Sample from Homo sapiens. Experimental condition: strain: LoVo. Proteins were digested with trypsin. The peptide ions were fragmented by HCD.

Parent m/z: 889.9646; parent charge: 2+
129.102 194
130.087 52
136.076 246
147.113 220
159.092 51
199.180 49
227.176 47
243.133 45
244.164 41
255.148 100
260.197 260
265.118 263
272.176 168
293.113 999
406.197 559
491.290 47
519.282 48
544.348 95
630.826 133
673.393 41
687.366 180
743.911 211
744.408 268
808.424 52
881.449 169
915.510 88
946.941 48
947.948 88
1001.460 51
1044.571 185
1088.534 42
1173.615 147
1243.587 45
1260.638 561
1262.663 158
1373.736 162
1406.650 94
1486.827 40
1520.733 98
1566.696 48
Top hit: YELLSEENKENGIIK
Reliability: confident
Modified residues: none | Elemental formula: C78H127N19O28 | Calculated mass: 1777.9098 Da | Mass error: +2.7 ppm | Intensity explained: 86% | Cleavages seen: 12 of 14 | Taxon: Homo sapiens
Ion assignments:
129.102 194 y1-H2O
130.087 52 y1-NH3
136.076 246 Y immonium
147.113 220 y1
159.092 51 ?
199.180 49 internal LL-CO
227.176 47 internal LL
243.133 45 internal EL
244.164 41 ?
255.148 100 ?
260.197 260 y2
265.118 263 a2
272.176 168 ?
293.113 999 b2
406.197 559 b3
491.290 47 a4
519.282 48 b4
544.348 95 y5
630.826 133 y11²⁺
673.393 41 y6
687.366 180 y12²⁺
743.911 211 y13²⁺
744.408 268 y13²⁺ iso1
808.424 52 y14²⁺
881.449 169 parent-NH3²⁺
915.510 88 y8
946.941 48 ?
947.948 88 ?
1001.460 51 ?
1044.571 185 y9
1088.534 42 b9-H2O
1173.615 147 y10
1243.587 45 ?
1260.638 561 y11
1262.663 158 ?
1373.736 162 y12
1406.650 94 b12
1486.827 40 y13
1520.733 98 ?
1566.696 48 ?